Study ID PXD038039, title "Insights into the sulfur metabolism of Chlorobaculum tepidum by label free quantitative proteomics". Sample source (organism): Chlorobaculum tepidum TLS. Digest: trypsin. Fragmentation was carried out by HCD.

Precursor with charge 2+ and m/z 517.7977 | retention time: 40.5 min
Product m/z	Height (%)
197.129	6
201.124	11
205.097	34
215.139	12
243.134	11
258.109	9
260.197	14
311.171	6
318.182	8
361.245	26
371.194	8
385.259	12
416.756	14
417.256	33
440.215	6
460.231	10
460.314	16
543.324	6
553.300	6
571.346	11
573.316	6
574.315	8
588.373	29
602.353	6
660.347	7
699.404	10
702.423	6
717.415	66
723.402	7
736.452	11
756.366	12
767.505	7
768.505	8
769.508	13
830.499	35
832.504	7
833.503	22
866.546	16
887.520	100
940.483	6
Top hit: FGLEQVTLK, confident
Modified residues: none
Intensity explained: 63%
Cleavages seen: 7 of 8
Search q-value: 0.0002
Taxon: Chlorobaculum tepidum
Measured neutral mass: 1033.581 Da
Order not fixed by the main ion series: L8-K9
Peaks accounted for:
- internal-TL-H2O, 197.13
- internal-VT, 201.12
- b2, 205.10
- internal-TL, 215.14
- internal-LE, 243.13
- internal-EQ, 258.11
- y2, 260.20
- b3, 318.18
- y3, 361.25
- internal-LEQ, 371.19
- y4, 460.31
- y5-NH3, 571.35
- y5, 588.37
- y6-H2O, 699.40
- y6, 717.42
- y7, 830.50
- y8, 887.52